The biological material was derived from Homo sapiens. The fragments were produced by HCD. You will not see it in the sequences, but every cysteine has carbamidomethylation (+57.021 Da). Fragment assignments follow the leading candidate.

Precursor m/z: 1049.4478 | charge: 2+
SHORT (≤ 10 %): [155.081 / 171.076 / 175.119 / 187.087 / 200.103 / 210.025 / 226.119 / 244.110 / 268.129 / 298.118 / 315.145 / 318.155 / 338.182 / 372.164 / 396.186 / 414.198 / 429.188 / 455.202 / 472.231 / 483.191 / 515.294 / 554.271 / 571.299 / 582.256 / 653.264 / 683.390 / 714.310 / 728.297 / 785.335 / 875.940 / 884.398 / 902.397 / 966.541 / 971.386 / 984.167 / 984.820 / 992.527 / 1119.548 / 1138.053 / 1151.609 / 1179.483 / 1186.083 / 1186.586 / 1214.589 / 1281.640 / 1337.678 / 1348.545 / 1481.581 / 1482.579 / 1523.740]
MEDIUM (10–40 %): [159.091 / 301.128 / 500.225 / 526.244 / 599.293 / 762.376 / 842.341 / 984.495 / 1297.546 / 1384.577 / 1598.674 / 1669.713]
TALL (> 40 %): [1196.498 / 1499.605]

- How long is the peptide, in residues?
  It has 19 residues.

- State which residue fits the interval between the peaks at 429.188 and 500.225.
  The spacing of 71.037 matches alanine (A), whose residue mass is 71.037.

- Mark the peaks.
  - 159.091: immonium W
- 175.119: y1
- 200.103: QA internal
- 226.119: PQ internal
- 244.110: GW internal
- 301.128: b3
- 315.145: WQ internal
- 338.182: y2
- 372.164: GWQ internal
- 414.198: QAVD internal
- 429.188: b4
- 472.231: a5
- 500.225: b5
- 526.244: y4
- 571.299: a6
- 599.293: b6
- 728.297: y6
- 842.341: y7
- 902.397: b9
- 971.386: y8
- 1196.498: y10
- 1297.546: y11
- 1384.577: y12
- 1482.579: y13-NH3
- 1499.605: y13
- 1598.674: y14
- 1669.713: y15

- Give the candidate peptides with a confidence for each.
  1) GGWQAVDSTPQENSDGMYR - 99%

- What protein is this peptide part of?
  Coagulation factor XIII A chain (F13A1, P00488), residues 391 to 409.

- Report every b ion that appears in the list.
  b3, b4, b5, b6 and b9.

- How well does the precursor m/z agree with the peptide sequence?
  Calc. m/z 1049.4502, error -2.3 ppm.

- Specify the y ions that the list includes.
  y1, y2, y4, y6, y7, y8, y10, y11, y12, y13, y14 and y15.